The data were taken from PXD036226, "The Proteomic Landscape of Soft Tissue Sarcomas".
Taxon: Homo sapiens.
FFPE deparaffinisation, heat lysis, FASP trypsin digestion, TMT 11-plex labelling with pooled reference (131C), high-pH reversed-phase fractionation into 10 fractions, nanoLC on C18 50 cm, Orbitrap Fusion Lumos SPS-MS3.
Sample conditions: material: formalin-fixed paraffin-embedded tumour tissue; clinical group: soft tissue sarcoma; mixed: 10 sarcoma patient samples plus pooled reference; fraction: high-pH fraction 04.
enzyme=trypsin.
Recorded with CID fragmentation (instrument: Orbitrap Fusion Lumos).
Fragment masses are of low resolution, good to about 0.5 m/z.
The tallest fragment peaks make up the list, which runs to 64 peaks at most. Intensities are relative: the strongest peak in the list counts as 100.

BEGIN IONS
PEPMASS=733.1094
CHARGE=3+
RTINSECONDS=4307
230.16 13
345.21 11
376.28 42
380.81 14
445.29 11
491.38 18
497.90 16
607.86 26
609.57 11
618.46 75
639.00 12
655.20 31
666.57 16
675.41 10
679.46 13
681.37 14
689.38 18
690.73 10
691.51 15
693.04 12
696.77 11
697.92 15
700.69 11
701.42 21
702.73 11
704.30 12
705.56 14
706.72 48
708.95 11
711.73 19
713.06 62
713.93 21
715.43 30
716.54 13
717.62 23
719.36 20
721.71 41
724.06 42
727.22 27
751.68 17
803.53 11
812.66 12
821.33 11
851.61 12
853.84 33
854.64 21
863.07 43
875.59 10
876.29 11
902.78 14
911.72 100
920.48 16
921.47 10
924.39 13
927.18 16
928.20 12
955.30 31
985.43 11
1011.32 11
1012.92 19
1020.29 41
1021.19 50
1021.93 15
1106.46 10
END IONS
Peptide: (+229.16)-DILLRPELEELRN(+0.98)K(+229.16), probability 0.35
Observed mass: 2196.306 Da
Fragment matches: 376.28 [y1], 491.38 [y2], 380.81 [y4^2], 445.29 [y5^2], 679.46 [y9^2], 927.18 [y13^2], 618.46 [y13^3], 345.21 [b1], 655.20 [b9^2], 719.36 [b10^2], 853.84 [b12^2], 911.72 [b13^2], 727.22 [p-H2O^3]